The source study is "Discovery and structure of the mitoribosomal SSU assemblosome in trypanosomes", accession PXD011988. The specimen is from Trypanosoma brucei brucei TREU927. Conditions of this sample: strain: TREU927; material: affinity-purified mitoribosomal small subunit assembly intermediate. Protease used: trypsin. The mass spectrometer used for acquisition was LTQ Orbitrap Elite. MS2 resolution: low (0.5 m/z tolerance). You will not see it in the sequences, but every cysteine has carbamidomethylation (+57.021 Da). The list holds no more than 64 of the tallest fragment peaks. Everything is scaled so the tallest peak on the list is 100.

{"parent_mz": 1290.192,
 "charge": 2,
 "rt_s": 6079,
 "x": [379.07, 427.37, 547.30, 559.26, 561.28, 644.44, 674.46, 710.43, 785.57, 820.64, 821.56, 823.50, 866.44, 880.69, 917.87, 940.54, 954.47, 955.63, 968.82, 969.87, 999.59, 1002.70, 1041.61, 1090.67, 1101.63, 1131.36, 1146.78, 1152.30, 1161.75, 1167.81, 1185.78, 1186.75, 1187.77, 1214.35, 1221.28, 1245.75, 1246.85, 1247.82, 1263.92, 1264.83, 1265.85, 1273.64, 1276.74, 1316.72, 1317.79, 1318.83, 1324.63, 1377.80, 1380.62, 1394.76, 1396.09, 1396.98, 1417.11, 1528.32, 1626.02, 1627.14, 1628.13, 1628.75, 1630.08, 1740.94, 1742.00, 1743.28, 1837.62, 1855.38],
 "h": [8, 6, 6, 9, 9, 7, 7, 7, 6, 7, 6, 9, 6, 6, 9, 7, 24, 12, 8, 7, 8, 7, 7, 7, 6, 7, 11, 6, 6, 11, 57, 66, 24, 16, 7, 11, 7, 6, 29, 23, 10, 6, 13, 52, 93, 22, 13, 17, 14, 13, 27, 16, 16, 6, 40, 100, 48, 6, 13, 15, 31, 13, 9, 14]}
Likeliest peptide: YFSLSQLDPLVMPSCVVQLLAAK [tentative]
Fragment assignments:
  1185.78 y11
  1316.72 y12
  1626.02 y15
  1263.92 b11
  954.47 b8
  1264.83 b11 M+1
  1377.80 b12-NH3
  1740.94 y16
  1394.76 b12
  955.63 b8 M+1
  1167.81 y11-H2O
  1146.78 b10-H2O
  1245.75 b11-H2O
  823.50 y8-H2O
  1246.85 b11-H2O M+1